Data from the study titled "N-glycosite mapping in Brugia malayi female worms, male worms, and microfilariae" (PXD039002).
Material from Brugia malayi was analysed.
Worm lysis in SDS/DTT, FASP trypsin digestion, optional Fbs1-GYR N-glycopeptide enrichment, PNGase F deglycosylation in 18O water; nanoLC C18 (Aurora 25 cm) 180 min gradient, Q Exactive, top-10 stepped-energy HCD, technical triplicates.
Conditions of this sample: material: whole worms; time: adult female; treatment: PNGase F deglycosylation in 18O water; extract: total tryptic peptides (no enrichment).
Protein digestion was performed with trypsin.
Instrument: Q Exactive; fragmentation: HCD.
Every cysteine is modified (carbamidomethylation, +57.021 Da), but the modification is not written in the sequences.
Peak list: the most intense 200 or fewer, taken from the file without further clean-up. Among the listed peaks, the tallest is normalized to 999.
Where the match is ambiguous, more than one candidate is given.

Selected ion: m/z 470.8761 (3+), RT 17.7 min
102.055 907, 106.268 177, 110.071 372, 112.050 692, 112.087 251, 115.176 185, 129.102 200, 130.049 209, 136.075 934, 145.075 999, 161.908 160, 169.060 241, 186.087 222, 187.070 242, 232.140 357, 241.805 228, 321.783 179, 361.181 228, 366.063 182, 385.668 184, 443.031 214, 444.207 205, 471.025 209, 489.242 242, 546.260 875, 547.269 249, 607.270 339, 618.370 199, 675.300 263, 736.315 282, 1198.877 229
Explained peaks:
m/z 102.055: Imm-E
m/z 112.087: Imm-R-NH3
m/z 136.075: Imm-Y
m/z 232.140: y2
m/z 361.181: y3
m/z 444.207: b4
m/z 489.242: y4
m/z 546.260: y5
m/z 607.270: b5
m/z 675.300: y6
m/z 736.315: b6
Rank 1: KGEEYEEGQEGR (prob. 99%)
Formula: C57H87N17O25
Monoisotopic mass: 1409.6059 Da
Mass error: +0.4 ppm
Matched intensity: 47%
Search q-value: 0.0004
Neutral mass: 1409.606 Da
Residues whose order the peaks leave open: K1-E4, G11-R12